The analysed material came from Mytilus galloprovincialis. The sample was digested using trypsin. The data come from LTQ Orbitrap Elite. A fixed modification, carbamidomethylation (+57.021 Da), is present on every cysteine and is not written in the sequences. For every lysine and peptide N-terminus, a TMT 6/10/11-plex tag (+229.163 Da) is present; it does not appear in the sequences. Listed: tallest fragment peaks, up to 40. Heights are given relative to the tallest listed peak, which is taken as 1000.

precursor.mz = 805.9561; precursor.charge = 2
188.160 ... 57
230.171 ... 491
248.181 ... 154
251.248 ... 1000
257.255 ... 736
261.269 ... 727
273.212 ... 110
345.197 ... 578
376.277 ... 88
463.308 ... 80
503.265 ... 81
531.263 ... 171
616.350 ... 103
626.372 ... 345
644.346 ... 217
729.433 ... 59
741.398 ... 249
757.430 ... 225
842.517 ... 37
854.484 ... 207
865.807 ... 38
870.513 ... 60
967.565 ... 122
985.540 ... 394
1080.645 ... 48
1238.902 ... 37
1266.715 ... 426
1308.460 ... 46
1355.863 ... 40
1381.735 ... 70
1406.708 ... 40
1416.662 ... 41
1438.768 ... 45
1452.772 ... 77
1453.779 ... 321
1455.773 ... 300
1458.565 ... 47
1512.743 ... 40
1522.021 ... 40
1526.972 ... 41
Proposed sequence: N(deam)GELLLDYSK
Estimated confidence: confident
Other candidates: none
Modified residues: deamidation on N1
Calculated monoisotopic mass: 1609.8969 Da
Source protein: Glucose-6-phosphate isomerase (MGAL_10B071331, A0A8B6H328)
Protein positions: 53-62
Observed mass: 1609.898 Da
Residues the ladder does not order: G2-E3
Fragment assignments: [(230.17, "tag ion"), (345.20, "b1"), (376.28, "y1"), (463.31, "y2"), (503.27, "a3"), (531.26, "b3"), (616.35, "a4"), (626.37, "y3"), (644.35, "b4"), (729.43, "a5"), (741.40, "y4"), (757.43, "b5"), (842.52, "a6"), (854.48, "y5"), (870.51, "b6"), (967.57, "y6"), (985.54, "b7"), (1080.65, "y7"), (1266.72, "y9")]